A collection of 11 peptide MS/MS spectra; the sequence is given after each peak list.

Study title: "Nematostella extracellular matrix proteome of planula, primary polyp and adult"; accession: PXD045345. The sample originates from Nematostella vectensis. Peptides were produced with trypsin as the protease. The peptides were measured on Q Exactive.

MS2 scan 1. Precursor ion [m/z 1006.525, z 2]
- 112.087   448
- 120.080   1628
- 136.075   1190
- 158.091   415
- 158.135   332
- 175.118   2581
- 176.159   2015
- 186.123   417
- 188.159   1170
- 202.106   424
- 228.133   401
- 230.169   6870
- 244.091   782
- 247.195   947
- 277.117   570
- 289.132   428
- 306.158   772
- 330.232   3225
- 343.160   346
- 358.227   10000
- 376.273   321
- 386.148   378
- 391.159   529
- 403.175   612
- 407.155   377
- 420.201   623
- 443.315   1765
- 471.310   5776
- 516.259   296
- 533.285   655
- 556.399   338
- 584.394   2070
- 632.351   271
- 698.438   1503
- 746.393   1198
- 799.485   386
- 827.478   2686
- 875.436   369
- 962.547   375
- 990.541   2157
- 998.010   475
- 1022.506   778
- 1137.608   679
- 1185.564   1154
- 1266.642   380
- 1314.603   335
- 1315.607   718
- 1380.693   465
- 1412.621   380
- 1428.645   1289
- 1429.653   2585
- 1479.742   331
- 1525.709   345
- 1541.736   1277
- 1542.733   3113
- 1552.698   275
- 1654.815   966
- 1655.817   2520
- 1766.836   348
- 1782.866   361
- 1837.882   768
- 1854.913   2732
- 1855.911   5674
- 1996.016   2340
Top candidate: [TMT6plex]-QIINEYFENVLNMR (confidence 0.99)
Theoretical neutral mass: 2011.0400 Da
Precursor neutral mass: 2011.035 Da
Assignments: immonium R-NH3 (112.09); immonium F (120.08); immonium Y (136.08); y1-NH3+ (158.09); y1+ (175.12); int. IN (228.13); whole tag (230.17); int. NE (244.09); int. FE (277.12); y2-NH3+ (289.13); y2+ (306.16); a1+ (330.23); int. ENV (343.16); b1+ (358.23); int. FEN (391.16); y3-NH3+ (403.18); int. NEY (407.16); y3+ (420.20); a2+ (443.32); b2+ (471.31); y4-NH3+ (516.26); y4+ (533.29); a3+ (556.40); b3+ (584.39); y5+ (632.35); b4+ (698.44); y6+ (746.39); a5+ (799.49); b5+ (827.48); y7+ (875.44); a6+ (962.55); b6+ (990.54); p-NH3++ (998.01); y8+ (1022.51); b7+ (1137.61); y9+ (1185.56); b8+ (1266.64); y10+ (1314.60); b9+ (1380.69); y11+ (1428.65); y12+ (1541.74); y13+ (1654.82)

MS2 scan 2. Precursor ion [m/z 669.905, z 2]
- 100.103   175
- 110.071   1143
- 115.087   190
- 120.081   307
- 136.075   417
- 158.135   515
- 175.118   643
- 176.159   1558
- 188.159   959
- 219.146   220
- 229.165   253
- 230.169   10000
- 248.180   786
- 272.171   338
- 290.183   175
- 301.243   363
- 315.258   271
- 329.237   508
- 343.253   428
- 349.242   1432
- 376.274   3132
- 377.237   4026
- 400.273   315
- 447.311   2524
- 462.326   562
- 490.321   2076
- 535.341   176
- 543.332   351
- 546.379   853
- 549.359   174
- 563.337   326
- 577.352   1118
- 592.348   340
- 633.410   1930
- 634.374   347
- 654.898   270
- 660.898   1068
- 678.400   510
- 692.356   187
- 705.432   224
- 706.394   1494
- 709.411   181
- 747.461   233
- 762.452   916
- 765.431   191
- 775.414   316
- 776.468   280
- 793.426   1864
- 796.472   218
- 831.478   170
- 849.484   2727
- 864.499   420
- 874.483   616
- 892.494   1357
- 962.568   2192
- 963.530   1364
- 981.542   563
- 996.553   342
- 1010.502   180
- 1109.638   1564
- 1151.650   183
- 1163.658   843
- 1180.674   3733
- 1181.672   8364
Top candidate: [TMT6plex]-FLSESVAK[TMT6plex] (confidence 0.99)
Theoretical neutral mass: 1337.7960 Da
Precursor neutral mass: 1337.795 Da
Assignments: immonium F (120.08); whole tag (230.17); a1+ (349.24); y1+ (376.27); b1+ (377.24); y2+ (447.31); a2+ (462.33); b2+ (490.32); y3+ (546.38); a3+ (549.36); b3+ (577.35); y4+ (633.41); p-H2O++ (660.90); a4+ (678.40); b4+ (706.39); y5+ (762.45); a5+ (765.43); b5-H2O+ (775.41); b5+ (793.43); y6-H2O+ (831.48); y6+ (849.48); a6+ (864.50); b6-H2O+ (874.48); b6+ (892.49); y7+ (962.57); b7+ (963.53)

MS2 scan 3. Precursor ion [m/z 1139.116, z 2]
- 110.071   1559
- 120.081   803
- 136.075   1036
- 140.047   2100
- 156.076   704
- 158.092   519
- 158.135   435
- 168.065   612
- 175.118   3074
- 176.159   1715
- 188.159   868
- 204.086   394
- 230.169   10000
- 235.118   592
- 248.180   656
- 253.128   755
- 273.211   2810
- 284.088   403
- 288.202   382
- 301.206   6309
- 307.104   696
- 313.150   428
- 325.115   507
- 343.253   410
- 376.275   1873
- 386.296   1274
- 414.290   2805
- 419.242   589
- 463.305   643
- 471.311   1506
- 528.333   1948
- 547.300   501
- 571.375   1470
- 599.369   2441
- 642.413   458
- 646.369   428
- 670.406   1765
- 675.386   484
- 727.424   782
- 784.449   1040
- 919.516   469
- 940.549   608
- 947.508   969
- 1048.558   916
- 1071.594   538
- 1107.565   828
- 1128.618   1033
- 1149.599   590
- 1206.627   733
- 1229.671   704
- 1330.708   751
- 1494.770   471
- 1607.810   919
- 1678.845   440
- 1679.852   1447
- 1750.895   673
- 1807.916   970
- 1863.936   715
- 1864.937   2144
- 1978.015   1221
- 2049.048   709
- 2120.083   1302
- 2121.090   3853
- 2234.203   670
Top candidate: [TMT6plex]-ALGGAAGGYTTGPSQLVQMLR (confidence 0.99)
Theoretical neutral mass: 2276.2150 Da
Precursor neutral mass: 2276.217 Da
Assignments: immonium Y (136.08); y1-NH3+ (158.09); y1+ (175.12); whole tag (230.17); a1+ (273.21); y2+ (288.20); b1+ (301.21); int. PSQ (313.15); a2+ (386.30); b2+ (414.29); y3+ (419.24); b3+ (471.31); b4+ (528.33); y4+ (547.30); a5+ (571.38); b5+ (599.37); a6+ (642.41); y5+ (646.37); b6+ (670.41); b7+ (727.42); b8+ (784.45); a9+ (919.52); b9+ (947.51); b10+ (1048.56); y9+ (1071.59); y10+ (1128.62); b11+ (1149.60); b12+ (1206.63); y11+ (1229.67); y12+ (1330.71); y15+ (1607.81); y16+ (1678.85); y19+ (1863.94)

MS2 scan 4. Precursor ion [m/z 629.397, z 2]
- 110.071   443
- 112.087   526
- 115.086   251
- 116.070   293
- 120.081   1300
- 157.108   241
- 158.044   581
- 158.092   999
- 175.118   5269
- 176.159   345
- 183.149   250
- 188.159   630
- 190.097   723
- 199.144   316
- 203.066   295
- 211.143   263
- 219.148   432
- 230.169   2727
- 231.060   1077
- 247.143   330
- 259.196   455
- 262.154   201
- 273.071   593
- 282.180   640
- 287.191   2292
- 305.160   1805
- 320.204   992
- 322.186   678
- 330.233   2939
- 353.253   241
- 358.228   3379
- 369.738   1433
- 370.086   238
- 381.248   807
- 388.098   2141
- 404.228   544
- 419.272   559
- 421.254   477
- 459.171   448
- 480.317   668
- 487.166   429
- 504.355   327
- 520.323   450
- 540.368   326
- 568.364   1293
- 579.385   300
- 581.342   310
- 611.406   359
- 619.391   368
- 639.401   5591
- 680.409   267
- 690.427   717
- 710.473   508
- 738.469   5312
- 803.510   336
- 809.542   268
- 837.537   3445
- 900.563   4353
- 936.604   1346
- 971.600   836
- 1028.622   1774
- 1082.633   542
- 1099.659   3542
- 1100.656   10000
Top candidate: [TMT6plex]-GAPLAVVVFR (confidence 0.99)
Theoretical neutral mass: 1256.7808 Da
Precursor neutral mass: 1256.779 Da
Assignments: immonium R-NH3 (112.09); immonium F (120.08); y1-H2O+ (157.11); y1-NH3+ (158.09); y1+ (175.12); int. PL-CO (183.15); int. VV (199.14); int. PL (211.14); int. VF-CO (219.15); whole tag (230.17); int. VF (247.14); a1+ (259.20); int. APL (282.18); b1+ (287.19); y2-NH3+ (305.16); y2+ (322.19); a2+ (330.23); b2+ (358.23); int. PLAV (381.25); y3-NH3+ (404.23); y3+ (421.25); int. PLAVV (480.32); y4+ (520.32); a4+ (540.37); b4+ (568.36); int. PLAVVV (579.39); a5+ (611.41); y5+ (619.39); b5+ (639.40); y6+ (690.43); a6+ (710.47); b6+ (738.47); y7+ (803.51); a7+ (809.54); b7+ (837.54); y8+ (900.56); b8+ (936.60); y9+ (971.60)

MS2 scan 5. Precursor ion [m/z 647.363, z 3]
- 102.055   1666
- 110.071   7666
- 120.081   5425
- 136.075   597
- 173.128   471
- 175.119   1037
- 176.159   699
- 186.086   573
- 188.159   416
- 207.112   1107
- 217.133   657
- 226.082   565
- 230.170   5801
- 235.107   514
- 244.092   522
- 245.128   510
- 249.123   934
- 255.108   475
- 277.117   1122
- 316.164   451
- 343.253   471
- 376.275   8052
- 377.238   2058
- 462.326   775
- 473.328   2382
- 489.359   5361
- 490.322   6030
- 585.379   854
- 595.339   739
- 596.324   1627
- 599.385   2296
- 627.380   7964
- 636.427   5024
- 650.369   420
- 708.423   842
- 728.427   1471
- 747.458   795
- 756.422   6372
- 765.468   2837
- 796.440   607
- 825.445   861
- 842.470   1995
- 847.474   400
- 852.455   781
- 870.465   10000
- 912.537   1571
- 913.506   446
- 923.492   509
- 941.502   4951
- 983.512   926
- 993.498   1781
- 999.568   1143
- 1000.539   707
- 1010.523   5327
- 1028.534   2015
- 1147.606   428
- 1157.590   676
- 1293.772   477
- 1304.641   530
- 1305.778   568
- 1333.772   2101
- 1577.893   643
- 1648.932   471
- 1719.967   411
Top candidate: [TMT6plex]-FLHENASFEFLK[TMT6plex] (confidence 0.99)
Theoretical neutral mass: 1939.0609 Da
Precursor neutral mass: 1939.067 Da
Assignments: immonium E (102.06); immonium H (110.07); immonium F (120.08); int. NA (186.09); int. SF-CO (207.11); int. EN-H2O (226.08); whole tag (230.17); int. SF (235.11); int. EN (244.09); int. FE-CO (249.12); int. FE (277.12); y1+ (376.28); b1+ (377.24); a2+ (462.33); y2+ (489.36); b2+ (490.32); a3+ (599.39); b3+ (627.38); y3+ (636.43); a4+ (728.43); y4-H2O+ (747.46); b4+ (756.42); y4+ (765.47); a5+ (842.47); b5-H2O+ (852.46); b5+ (870.47); y5+ (912.54); a6+ (913.51); b6-H2O+ (923.49); b6+ (941.50); y6+ (999.57); a7+ (1000.54); b7-H2O+ (1010.52); b7+ (1028.53); b8-H2O+ (1157.59); b9+ (1304.64)

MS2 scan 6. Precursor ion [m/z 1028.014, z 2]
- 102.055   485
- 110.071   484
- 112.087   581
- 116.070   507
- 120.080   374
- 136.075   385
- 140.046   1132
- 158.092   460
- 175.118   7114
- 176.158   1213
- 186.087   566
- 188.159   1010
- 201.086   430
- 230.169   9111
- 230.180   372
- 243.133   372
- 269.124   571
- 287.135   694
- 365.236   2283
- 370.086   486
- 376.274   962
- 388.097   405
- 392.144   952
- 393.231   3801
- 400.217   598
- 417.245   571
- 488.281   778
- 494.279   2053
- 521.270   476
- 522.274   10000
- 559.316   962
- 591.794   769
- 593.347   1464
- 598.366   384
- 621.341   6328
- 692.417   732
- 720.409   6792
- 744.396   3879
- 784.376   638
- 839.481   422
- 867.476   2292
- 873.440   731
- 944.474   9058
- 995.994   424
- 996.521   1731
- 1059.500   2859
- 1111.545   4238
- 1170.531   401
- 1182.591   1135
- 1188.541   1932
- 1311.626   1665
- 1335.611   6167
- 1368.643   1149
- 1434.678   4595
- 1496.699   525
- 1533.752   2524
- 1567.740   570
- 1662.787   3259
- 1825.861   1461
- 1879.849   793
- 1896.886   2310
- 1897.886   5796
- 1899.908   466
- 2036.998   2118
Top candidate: [TMT6plex]-YEVVFEDAEGQAALER (confidence 0.99)
Theoretical neutral mass: 2054.0159 Da
Precursor neutral mass: 2054.013 Da
Assignments: immonium E (102.06); immonium R-NH3 (112.09); immonium F (120.08); immonium Y (136.08); y1-NH3+ (158.09); y1+ (175.12); int. GQ (186.09); int. AE (201.09); whole tag (230.17); int. LE (243.13); y2-NH3+ (287.14); a1+ (365.24); int. FED (392.14); b1+ (393.23); y3-NH3+ (400.22); y3+ (417.25); y4+ (488.28); a2+ (494.28); b2+ (522.27); y5+ (559.32); a3+ (593.35); b3+ (621.34); a4+ (692.42); b4+ (720.41); y7+ (744.40); a5+ (839.48); b5+ (867.48); y8+ (873.44); y9+ (944.47); b6+ (996.52); y10+ (1059.50); b7+ (1111.55); y11-H2O+ (1170.53); b8+ (1182.59); y11+ (1188.54); b9+ (1311.63); y12+ (1335.61); b10+ (1368.64); y13+ (1434.68); b11+ (1496.70); y14+ (1533.75); b12+ (1567.74); y15+ (1662.79)

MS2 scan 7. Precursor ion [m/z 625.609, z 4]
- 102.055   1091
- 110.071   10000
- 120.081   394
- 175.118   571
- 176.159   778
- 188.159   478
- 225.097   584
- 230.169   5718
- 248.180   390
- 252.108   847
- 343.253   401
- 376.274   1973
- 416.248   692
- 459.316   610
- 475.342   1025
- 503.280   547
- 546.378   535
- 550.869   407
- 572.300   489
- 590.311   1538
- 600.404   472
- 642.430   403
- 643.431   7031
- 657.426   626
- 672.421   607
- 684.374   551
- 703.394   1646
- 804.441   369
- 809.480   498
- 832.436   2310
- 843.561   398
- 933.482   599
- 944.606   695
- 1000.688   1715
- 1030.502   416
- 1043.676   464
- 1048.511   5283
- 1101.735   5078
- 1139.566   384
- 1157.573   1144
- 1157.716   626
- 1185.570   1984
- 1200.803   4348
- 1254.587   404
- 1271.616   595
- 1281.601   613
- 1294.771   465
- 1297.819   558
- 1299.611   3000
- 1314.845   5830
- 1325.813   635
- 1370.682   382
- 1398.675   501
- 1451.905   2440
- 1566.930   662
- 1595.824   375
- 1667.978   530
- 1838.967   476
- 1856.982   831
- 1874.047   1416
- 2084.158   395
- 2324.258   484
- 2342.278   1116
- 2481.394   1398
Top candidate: [TMT6plex]-WSSLETDHNVTK[TMT6plex]PAVK[TMT6plex] (confidence 0.99)
Theoretical neutral mass: 2498.4102 Da
Precursor neutral mass: 2498.407 Da
Assignments: immonium E (102.06); immonium H (110.07); whole tag (230.17); int. HN (252.11); y1+ (376.27); b1+ (416.25); y2+ (475.34); b2+ (503.28); y3+ (546.38); b3-H2O+ (572.30); b3+ (590.31); y4+ (643.43); int. NVTK[TMT6plex] (672.42); b4+ (703.39); a5+ (804.44); b5+ (832.44); b6+ (933.48); y5+ (1000.69); b7-H2O+ (1030.50); b7+ (1048.51); y6+ (1101.74); a8+ (1157.57); b8+ (1185.57); y7+ (1200.80); a9+ (1271.62); b9-H2O+ (1281.60); y8-NH3+ (1297.82); b9+ (1299.61); y8+ (1314.85); a10+ (1370.68); b10+ (1398.68); y9+ (1451.91); y10+ (1566.93); y11+ (1667.98); b12-H2O+ (1838.97); b12+ (1856.98); y15+ (2084.16)

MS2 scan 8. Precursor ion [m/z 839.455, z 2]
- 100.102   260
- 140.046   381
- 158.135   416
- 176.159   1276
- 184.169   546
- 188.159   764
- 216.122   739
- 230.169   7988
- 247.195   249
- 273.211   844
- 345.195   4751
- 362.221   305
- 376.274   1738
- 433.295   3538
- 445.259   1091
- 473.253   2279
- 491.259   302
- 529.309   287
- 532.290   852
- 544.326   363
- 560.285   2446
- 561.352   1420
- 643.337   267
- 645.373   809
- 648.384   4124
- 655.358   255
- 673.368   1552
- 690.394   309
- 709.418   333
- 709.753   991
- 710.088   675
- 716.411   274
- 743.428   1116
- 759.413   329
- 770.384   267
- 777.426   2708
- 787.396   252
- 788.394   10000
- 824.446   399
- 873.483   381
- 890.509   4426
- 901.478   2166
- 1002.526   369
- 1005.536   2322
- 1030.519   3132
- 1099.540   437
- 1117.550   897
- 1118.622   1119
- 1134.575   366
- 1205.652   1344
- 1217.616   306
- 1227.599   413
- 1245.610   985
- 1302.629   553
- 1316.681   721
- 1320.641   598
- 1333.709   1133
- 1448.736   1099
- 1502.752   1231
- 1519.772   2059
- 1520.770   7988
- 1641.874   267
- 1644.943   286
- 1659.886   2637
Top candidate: [TMT6plex]-DQSLDIESQGK[TMT6plex] (confidence 0.99)
Theoretical neutral mass: 1676.8987 Da
Precursor neutral mass: 1676.895 Da
Assignments: whole tag (230.17); b1+ (345.20); y1+ (376.27); y2+ (433.30); a2+ (445.26); b2+ (473.25); a3+ (532.29); y3-NH3+ (544.33); b3+ (560.29); y3+ (561.35); a4+ (645.37); y4+ (648.38); b4-H2O+ (655.36); b4+ (673.37); y5-H2O+ (759.41); b5-H2O+ (770.38); y5+ (777.43); b5+ (788.39); y6-NH3+ (873.48); y6+ (890.51); b6+ (901.48); a7+ (1002.53); y7+ (1005.54); b7+ (1030.52); b8-H2O+ (1099.54); b8+ (1117.55); y8+ (1118.62); y9+ (1205.65); a9+ (1217.62); b9-H2O+ (1227.60); b9+ (1245.61); b10+ (1302.63); y10-NH3+ (1316.68); y10+ (1333.71)

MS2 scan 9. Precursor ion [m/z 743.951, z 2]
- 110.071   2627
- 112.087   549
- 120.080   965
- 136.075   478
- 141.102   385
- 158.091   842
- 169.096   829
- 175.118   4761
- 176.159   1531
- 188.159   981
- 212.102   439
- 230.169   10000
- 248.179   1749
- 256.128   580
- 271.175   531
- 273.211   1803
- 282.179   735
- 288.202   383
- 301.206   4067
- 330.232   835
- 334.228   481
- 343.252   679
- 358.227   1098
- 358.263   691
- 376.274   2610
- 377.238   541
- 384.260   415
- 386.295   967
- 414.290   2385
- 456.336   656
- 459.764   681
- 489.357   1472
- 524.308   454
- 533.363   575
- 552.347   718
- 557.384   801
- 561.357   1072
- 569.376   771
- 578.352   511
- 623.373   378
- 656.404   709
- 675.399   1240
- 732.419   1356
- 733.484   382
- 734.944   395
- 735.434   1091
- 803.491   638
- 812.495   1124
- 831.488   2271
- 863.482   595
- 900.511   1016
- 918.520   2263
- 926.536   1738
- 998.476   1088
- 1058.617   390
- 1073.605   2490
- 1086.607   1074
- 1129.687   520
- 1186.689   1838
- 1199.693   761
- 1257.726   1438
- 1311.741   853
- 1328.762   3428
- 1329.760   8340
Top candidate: [TMT6plex]-ALFNGVSPALLR (confidence 0.99)
Theoretical neutral mass: 1485.8870 Da
Precursor neutral mass: 1485.887 Da
Assignments: immonium R-NH3 (112.09); immonium F (120.08); int. PA-CO (141.10); y1-NH3+ (158.09); int. PA (169.10); y1+ (175.12); whole tag (230.17); int. SPA (256.13); y2-NH3+ (271.18); a1+ (273.21); int. PAL (282.18); y2+ (288.20); b1+ (301.21); y3-NH3+ (384.26); a2+ (386.30); b2+ (414.29); a3+ (533.36); y5-NH3+ (552.35); b3+ (561.36); y5+ (569.38); y6+ (656.40); b4+ (675.40); b5+ (732.42); p-H2O++ (734.94); p-NH3++ (735.43); a6+ (803.49); y8+ (812.50); b6+ (831.49); b7-H2O+ (900.51); b7+ (918.52); y9+ (926.54); a9+ (1058.62); y10+ (1073.61); b9+ (1086.61); y11+ (1186.69); b10+ (1199.69)

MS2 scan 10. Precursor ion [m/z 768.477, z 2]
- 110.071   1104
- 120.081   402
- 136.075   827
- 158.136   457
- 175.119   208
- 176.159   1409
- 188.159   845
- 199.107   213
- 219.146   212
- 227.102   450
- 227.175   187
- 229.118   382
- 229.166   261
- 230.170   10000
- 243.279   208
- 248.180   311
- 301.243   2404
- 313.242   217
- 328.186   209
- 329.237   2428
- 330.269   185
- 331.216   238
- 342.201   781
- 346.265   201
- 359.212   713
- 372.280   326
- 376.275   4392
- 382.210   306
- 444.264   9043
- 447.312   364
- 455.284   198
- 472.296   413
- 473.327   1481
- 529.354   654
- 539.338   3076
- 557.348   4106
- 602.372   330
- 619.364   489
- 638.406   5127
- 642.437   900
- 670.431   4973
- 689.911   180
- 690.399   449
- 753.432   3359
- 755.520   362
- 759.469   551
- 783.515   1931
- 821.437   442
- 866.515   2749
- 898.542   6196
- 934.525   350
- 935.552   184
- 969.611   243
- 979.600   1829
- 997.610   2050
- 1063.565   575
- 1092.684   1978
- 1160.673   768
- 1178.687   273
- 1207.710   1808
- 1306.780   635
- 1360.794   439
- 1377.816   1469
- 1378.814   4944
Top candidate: [TMT6plex]-VDLLIDVYK[TMT6plex] (confidence 0.99)
Theoretical neutral mass: 1534.9376 Da
Precursor neutral mass: 1534.939 Da
Assignments: immonium Y (136.08); int. LL (227.18); int. DL (229.12); whole tag (230.17); a1+ (301.24); int. IDV (328.19); b1+ (329.24); int. DLL (342.20); y1+ (376.28); b2+ (444.26); int. DLLI (455.28); a3+ (529.35); y2+ (539.34); b3+ (557.35); y3+ (638.41); a4+ (642.44); b4+ (670.43); y4+ (753.43); a5+ (755.52); p-H2O++ (759.47); b5+ (783.52); y5+ (866.52); b6+ (898.54); a7+ (969.61); y6+ (979.60); b7+ (997.61); y7+ (1092.68); b8+ (1160.67); y8+ (1207.71)

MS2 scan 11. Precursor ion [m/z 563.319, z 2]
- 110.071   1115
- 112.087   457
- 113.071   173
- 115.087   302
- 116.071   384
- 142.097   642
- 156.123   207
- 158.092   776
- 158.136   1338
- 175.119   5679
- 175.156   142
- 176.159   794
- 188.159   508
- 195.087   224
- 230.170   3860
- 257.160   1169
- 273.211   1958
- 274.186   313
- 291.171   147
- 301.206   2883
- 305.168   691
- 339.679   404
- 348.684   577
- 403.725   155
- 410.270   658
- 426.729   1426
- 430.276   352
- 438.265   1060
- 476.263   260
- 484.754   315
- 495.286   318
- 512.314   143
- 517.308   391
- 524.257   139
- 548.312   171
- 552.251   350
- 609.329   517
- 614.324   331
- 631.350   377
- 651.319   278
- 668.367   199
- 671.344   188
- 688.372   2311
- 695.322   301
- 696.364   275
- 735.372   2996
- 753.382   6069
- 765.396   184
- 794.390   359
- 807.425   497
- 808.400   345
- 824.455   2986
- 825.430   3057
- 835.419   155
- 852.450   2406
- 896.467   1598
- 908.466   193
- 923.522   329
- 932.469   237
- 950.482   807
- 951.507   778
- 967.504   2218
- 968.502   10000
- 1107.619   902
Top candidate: [TMT6plex]-AHGNSGVVR (confidence 0.99)
Theoretical neutral mass: 1124.6253 Da
Precursor neutral mass: 1124.623 Da
Assignments: immonium H (110.07); immonium R-NH3 (112.09); y1-NH3+ (158.09); y1+ (175.12); int. HG (195.09); whole tag (230.17); y2-NH3+ (257.16); a1+ (273.21); y2+ (274.19); b1+ (301.21); b4++ (305.17); b5-H2O++ (339.68); b5++ (348.68); a2+ (410.27); b7++ (426.73); y4+ (430.28); b2+ (438.27); b8++ (476.26); b3+ (495.29); y5+ (517.31); b4+ (609.33); y6-NH3+ (614.32); y6+ (631.35); a5+ (668.37); y7-NH3+ (671.34); y7+ (688.37); b5+ (696.36); b6-H2O+ (735.37); b6+ (753.38); y8-H2O+ (807.43); y8-NH3+ (808.40); a7+ (824.46); y8+ (825.43); b7-NH3+ (835.42); b7+ (852.45)